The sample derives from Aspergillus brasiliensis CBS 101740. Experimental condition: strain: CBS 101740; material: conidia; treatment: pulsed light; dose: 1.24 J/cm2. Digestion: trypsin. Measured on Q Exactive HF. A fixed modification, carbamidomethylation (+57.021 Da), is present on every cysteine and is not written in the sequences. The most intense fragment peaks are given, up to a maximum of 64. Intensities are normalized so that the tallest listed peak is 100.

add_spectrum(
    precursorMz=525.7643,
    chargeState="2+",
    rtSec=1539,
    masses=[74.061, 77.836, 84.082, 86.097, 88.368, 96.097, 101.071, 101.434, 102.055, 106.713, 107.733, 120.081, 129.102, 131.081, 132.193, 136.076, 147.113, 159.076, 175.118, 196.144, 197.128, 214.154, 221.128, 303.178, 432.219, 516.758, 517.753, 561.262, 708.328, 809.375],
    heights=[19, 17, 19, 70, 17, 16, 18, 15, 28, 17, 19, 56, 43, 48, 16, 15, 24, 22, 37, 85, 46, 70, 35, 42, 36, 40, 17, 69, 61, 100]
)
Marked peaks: y1 = 175.118, y2 = 303.178, y3 = 432.219, y4 = 561.262, y5 = 708.328, y6 = 809.375, a1 = 101.071, a2 = 214.154, precursor-H2O 2+ = 516.758, Imm-T = 74.061, Imm-L/I = 86.097, Imm-E = 102.055, Imm-F = 120.081
Candidates:
#1 QITFEEQR: very high
Mods: none
Formula: C45H71N13O16
Calculated mass: 1049.5142 Da
Mass error: -0.1 ppm
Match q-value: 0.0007
Protein match: FAD/NAD(P)-binding domain-containing protein (ASPBRDRAFT_136090, A0A1L9U6X5)
Protein positions: 218-225
Protein's organism: Aspergillus brasiliensis
Observed mass: 1049.514 Da
Residues the ladder does not order: Q1-I2